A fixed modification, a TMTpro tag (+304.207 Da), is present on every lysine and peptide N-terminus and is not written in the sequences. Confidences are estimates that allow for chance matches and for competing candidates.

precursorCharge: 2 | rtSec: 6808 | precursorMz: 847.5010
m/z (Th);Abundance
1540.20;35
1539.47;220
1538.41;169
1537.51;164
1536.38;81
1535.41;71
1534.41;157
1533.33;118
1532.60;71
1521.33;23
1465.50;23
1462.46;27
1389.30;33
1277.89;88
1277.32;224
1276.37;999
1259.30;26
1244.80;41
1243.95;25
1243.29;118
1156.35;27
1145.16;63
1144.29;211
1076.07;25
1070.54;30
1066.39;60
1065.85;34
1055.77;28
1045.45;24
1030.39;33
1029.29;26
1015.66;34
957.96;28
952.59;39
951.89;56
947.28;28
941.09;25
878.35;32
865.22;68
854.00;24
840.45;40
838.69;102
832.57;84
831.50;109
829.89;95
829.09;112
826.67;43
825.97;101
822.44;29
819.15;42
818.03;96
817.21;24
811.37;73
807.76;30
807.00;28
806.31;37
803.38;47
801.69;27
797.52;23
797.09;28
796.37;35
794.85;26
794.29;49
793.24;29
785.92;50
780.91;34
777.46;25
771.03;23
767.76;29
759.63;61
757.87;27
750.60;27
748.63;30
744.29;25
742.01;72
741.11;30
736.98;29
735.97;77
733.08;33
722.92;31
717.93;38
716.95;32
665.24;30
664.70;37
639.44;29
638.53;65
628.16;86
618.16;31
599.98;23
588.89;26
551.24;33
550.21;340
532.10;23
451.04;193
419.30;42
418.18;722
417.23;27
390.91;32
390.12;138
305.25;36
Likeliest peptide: LPLNSEADVK
Conf.: secure
Modifications: only the fixed ones
Formula: C63[13C]14H130N14[15N]4O23
Monoisotopic mass: 1692.9907 Da
Precursor error: -1.9 ppm
Matched intensity: 47%
Cleavages seen: 6 of 9
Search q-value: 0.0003
Observed mass: 1692.987 Da
Residues whose order the peaks leave open: P2-L3, N4-S5, E6-A7
What each peak is: 1276.37 is y9 | 418.18 is b1 | 550.21 is y2 | 1277.32 is y9 iso1 | 1144.29 is b8 | 451.04 is y1 | 390.12 is a1 | 1243.29 is b9 | 829.09 is b5 | 628.16 is b3 | 811.37 is b5-H2O | 865.22 is y5 | 1145.16 is b8 iso1 | 1066.39 is y7 | 419.30 is b1 iso1 | 551.24 is y2 iso1 | 665.24 is y3 | 1029.29 is b7 | 532.10 is y2-H2O

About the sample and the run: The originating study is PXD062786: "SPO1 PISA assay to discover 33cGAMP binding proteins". Source organism: Bacillus phage SPO1. Infected lysate plus ligand (200 µM) heated 48–58 °C; soluble fraction reduced, alkylated, precipitated, trypsin/LysC digested, TMTpro 16-plex labelled, pooled, high-pH fractionated (6); Orbitrap Eclipse with FAIMS, 180-min nanoLC, SPS-MS3 quantification. Proteins were proteolysed with trypsin. Data were collected with CID fragmentation on Orbitrap Eclipse. Fragments were measured at unit resolution, so match them within 0.5 m/z.